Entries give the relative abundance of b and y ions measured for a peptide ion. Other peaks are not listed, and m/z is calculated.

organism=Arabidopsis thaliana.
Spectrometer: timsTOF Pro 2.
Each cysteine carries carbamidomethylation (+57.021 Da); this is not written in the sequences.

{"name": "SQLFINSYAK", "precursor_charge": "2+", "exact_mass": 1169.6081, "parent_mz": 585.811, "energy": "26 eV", "mz_array": [329.1819, 468.2453, 476.2504, 582.2882, 695.3723, 842.4407, 955.5247], "intensity_array": [72, 86, 54, 100, 51, 91, 59], "label": ["b3+", "y4+", "b4+", "y5+", "y6+", "y7+", "y8+"]}

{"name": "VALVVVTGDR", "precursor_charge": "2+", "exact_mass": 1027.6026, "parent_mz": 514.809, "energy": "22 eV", "mz_array": [284.1969, 383.2653, 448.2150, 547.2834, 646.3519, 745.4203, 858.5043, 929.5414], "intensity_array": [100, 58, 95, 81, 93, 85, 88, 37], "label": ["b3+", "b4+", "y4+", "y5+", "y6+", "y7+", "y8+", "y9+"]}

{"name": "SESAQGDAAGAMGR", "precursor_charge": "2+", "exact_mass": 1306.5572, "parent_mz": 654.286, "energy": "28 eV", "mz_array": [232.1404, 304.1139, 375.1510, 434.2180, 491.2395, 503.2096, 562.2766, 633.3137, 675.2580, 746.2952, 748.3406, 805.3621, 817.3323, 933.4207, 1004.4578, 1091.4899], "intensity_array": [47, 100, 41, 81, 78, 70, 14, 62, 71, 54, 53, 43, 59, 71, 49, 37], "label": ["y2+", "b3+", "b4+", "y4+", "y5+", "b5+", "y6+", "y7+", "b7+", "b8+", "y8+", "y9+", "b9+", "y10+", "y11+", "y12+"]}